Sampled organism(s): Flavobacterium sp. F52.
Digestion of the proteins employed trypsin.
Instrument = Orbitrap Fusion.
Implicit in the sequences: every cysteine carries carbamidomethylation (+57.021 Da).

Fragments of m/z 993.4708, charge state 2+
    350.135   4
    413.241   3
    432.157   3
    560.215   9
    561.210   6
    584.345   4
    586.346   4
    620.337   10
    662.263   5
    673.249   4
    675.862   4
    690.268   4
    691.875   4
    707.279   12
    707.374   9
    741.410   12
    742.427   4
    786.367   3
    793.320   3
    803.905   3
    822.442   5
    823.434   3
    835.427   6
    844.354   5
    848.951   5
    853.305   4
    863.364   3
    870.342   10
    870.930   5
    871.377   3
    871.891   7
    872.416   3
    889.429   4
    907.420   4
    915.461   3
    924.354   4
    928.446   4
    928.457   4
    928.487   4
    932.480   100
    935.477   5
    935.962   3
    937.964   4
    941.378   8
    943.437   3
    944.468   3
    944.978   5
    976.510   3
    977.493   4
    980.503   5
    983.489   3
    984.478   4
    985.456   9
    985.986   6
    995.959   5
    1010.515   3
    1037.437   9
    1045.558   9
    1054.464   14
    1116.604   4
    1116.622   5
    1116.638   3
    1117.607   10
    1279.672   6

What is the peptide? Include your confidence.
MNEGQFYALPQSPQTFK
Certainty: 99%

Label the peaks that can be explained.
b4 (432.157), b5 (560.215), y5 (620.337), b6 (707.279), y6 (707.374), y7 (835.427), b7-17 (853.305), b7 (870.342), y15^2 (870.930), y8-17 (915.461), b8-17 (924.354), y8 (932.480), b8 (941.378), prec-18^2 (984.478), b9-17 (1037.437), y9 (1045.558), b9 (1054.464), y10 (1116.604), y11 (1279.672)

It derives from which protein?
Aspartate--tRNA ligase (aspS, A0AAC9D0I2, Flavobacterium anhuiense), residues 185 to 201.

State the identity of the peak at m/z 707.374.
Ion: y6. m/z: 707.374. Corresponds to the last 6 residues (SPQTFK), charge 1+.